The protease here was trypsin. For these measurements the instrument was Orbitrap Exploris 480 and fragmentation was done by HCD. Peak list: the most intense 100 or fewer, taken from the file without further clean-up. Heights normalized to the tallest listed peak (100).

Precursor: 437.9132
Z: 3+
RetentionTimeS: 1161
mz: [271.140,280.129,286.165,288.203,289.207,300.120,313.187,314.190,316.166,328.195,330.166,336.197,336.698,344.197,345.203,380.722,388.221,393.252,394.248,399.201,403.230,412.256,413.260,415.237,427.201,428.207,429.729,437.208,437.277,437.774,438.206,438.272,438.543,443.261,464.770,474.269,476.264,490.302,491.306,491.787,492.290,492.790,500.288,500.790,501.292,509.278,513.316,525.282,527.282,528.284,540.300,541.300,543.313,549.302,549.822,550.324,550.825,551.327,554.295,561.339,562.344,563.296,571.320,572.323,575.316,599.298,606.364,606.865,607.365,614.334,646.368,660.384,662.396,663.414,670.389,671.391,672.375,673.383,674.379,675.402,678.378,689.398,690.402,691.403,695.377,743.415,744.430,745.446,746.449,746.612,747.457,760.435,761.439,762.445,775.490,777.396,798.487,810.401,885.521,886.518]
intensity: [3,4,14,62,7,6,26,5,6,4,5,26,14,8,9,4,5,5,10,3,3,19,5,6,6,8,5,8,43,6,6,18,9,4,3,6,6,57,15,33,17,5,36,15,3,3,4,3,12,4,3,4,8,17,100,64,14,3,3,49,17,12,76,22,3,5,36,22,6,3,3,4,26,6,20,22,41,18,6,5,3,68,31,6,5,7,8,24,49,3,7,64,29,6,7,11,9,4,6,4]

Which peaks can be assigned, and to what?
288.203	y2 +LR
403.230	y3 +D
474.269	y4 +A
571.320	y5 +P
286.165	y5 2+
670.389	y6 +V
798.487	y7 +K
885.521	y8 +S
443.261	y8 2+
491.787	y9 2+ +P
328.195	y9 3+
549.302	y10 2+ +D
330.166	b3 +TLD
554.295	y5-NH3
540.300	y10-H2O 2+
300.120	int. DPS
412.256	int. PSKV
289.207	y2 isotope
413.260	int. PSKV isotope
492.290	y9 2+ isotope
492.790	y9 2+ 2nd isotope
572.323	y5 isotope
886.518	y8 isotope

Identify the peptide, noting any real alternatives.
TLDPSKVPADLR, near certain
Likely co-fragmented peptide: LAQAPFVK/2 at m/z 437.26, with b3 313.187, y3 393.252, y4 490.302, y5 561.339, y6 689.398, y7 760.435